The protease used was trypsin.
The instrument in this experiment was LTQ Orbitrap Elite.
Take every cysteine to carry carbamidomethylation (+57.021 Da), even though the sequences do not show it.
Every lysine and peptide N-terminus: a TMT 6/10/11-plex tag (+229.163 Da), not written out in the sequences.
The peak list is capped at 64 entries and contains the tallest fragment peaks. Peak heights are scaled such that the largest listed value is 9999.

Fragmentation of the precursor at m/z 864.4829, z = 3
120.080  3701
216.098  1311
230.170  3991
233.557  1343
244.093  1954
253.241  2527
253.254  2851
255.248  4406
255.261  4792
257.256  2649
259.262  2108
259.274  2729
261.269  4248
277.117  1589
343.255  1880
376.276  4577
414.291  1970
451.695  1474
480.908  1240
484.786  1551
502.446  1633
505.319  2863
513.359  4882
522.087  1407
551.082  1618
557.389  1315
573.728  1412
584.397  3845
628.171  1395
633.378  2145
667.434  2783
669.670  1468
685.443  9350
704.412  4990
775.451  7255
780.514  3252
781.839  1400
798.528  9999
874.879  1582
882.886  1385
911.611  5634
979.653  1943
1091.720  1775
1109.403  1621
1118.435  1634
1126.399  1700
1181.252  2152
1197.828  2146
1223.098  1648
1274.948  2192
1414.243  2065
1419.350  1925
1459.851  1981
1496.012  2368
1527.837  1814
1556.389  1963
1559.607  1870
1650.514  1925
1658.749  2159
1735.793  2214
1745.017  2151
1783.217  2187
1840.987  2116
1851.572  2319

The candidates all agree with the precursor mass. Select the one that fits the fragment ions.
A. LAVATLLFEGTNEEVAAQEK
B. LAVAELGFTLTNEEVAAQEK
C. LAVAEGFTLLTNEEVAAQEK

Candidate A.

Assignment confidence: confident
Peak labels: 376.276: y1 +K; 505.319: y2 +E; 633.378: y3 +Q; 704.412: y4 +A; 775.451: y5 +A; 343.255: b1 +L; 414.291: b2 +A; 513.359: b3 +V; 584.397: b4 +A; 685.443: b5 +T; 798.528: b6 +L; 911.611: b7 +L; 667.434: b5-H2O; 780.514: b6-H2O; 216.098: TN internal; 244.093: NE internal; 277.117: FE internal; 120.080: imm. F; 230.170: intact tag